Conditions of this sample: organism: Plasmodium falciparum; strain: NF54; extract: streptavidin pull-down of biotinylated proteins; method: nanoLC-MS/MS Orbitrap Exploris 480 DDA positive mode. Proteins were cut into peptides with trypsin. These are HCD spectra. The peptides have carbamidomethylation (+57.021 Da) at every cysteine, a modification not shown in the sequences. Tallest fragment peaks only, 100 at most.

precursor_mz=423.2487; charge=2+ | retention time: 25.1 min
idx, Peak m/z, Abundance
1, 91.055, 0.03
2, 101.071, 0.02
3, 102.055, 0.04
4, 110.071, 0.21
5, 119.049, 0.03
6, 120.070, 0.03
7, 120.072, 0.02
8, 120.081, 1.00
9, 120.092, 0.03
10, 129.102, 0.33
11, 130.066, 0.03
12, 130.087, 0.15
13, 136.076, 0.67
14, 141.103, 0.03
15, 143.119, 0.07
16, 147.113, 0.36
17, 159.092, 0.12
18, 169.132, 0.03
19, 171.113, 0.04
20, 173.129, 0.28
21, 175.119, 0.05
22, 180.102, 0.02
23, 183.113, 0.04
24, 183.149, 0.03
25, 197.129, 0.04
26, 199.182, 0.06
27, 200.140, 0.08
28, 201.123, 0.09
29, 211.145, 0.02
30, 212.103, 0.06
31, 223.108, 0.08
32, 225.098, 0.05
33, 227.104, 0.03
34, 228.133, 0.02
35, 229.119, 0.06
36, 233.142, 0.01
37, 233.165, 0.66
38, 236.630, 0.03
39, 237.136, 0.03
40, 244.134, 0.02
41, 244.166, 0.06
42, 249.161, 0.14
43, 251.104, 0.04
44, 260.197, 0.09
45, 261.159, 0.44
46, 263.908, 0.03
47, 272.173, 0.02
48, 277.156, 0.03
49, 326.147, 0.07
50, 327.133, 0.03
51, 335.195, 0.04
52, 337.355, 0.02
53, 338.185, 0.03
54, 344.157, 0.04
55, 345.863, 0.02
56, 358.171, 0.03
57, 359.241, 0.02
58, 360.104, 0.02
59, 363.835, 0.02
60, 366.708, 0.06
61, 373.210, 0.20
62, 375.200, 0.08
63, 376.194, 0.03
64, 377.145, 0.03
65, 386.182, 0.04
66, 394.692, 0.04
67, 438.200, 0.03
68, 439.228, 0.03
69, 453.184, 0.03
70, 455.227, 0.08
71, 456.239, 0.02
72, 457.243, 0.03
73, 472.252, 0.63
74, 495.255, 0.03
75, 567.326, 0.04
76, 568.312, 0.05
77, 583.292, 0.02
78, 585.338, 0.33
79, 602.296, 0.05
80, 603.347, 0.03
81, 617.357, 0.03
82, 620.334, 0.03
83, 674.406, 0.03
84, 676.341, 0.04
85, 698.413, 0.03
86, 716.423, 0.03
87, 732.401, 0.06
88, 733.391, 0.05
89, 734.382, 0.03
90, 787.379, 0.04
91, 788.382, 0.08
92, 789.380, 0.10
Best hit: FLIPNNK
Conf.: leaning, 75%
Alternative assignments: FLLPNNK - doubtful, 25%
Measured neutral mass: 844.483 Da
Labelled peaks for the leading candidate:
120.081,immonium F
129.102,y1-H2O
130.087,y1-NH3
147.113,y1
183.149,IP-CO internal
211.145,IP internal
212.103,PN internal
233.165,a2
236.630,y4(2+)
244.134,y2-NH3
261.159,b2
326.147,PNN internal
358.171,y3-NH3
375.200,y3
439.228,IPNN internal
455.227,y4-NH3
472.252,y4
567.326,b5-H2O
568.312,b5-NH3
585.338,b5
698.413,y6